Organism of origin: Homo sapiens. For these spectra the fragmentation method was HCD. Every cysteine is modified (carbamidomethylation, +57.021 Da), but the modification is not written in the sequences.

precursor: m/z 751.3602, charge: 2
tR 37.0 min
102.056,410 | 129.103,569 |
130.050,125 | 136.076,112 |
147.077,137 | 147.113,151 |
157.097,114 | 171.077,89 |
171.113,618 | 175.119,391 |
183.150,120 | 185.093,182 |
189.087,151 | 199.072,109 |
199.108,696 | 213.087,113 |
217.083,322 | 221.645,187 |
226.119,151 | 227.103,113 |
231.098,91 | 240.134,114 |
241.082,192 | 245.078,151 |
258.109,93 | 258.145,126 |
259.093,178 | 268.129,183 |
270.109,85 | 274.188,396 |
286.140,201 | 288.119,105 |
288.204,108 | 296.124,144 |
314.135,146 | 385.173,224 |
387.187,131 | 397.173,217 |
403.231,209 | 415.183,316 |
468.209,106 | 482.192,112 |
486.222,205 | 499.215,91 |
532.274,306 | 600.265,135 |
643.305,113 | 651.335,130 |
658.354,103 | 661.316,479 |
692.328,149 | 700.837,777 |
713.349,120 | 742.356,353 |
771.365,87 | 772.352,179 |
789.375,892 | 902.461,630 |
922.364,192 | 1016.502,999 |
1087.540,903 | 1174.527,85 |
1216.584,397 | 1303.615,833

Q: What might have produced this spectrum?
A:
* TPSEANLQEEEVR (prob. 99%)

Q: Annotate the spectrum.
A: 102.056 is imm. E; 157.097 is int PS-CO; 171.113 is a2; 175.119 is y1; 185.093 is int PS; 189.087 is int SE-CO; 199.072 is int SE-H2O; 199.108 is b2; 217.083 is int SE; 231.098 is int EE-CO; 241.082 is int EE-H2O; 258.109 is int QE; 258.145 is a3; 259.093 is int EE; 268.129 is b3-H2O; 270.109 is int SEA-H2O; 274.188 is y2; 286.140 is b3; 288.119 is int SEA; 296.124 is int PSE-H2O; 314.135 is int PSE; 385.173 is int PSEA; 387.187 is a4; 397.173 is b4-H2O; 403.231 is y3; 415.183 is b4; 468.209 is b5-H2O; 486.222 is b5; 499.215 is int PSEAN; 532.274 is y4; 600.265 is b6; 643.305 is y5-H2O; 661.316 is y5; 692.328 is y12-NH3^2; 700.837 is y12^2; 713.349 is b7; 742.356 is precursor-H2O^2; 771.365 is y6-H2O; 772.352 is y6-NH3; 789.375 is y6; 902.461 is y7; 1016.502 is y8; 1087.540 is y9; 1216.584 is y10; 1303.615 is y11

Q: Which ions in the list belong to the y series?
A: y1, y2, y3, y4, y5, y6, y7, y8, y9, y10, y11 and y12.

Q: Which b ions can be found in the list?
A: b2, b3, b4, b5, b6 and b7.

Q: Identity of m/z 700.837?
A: Ion y12^2 is the peak at m/z 700.837: the last 12 residues (PSEANLQEEEVR), charge 2+.